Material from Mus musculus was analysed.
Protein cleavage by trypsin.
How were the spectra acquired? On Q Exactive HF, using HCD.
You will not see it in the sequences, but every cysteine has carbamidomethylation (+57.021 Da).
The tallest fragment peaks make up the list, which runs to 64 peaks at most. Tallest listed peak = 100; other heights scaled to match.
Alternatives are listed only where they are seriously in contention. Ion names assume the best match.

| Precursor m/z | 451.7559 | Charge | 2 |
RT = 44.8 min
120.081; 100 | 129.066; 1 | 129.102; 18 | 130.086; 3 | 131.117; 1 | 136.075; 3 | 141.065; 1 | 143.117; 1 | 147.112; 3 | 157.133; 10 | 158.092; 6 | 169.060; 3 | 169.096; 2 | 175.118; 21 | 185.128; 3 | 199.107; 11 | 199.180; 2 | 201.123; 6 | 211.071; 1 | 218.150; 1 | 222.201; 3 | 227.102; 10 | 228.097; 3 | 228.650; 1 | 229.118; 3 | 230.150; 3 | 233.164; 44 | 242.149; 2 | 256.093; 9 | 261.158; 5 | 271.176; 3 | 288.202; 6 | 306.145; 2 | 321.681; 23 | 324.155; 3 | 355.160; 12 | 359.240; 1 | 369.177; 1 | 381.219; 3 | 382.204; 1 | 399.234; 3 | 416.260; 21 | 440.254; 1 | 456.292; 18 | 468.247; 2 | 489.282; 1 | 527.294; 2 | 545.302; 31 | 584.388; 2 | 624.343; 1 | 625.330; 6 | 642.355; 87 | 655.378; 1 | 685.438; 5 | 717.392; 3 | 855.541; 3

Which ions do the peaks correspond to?
175.12 is y1; 288.20 is y2; 416.26 is y3; 545.30 is y4; 642.36 is y5; 321.68 is y5^2; 261.16 is b2; 158.09 is y1-NH3; 271.18 is y2-NH3; 399.23 is y3-NH3; 527.29 is y4-H2O; 624.34 is y5-H2O; 625.33 is y5-NH3; 233.16 is a2; 199.11 is internal PE-CO; 227.10 is internal PE; 242.15 is internal QL; 355.16 is internal PEQ; 468.25 is internal LPEQ; 120.08 is imm. F

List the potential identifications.
FLPEQLR
Match probability: 99%

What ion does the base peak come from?
m/z 120.081, ion imm. F, the immonium ion of phenylalanine.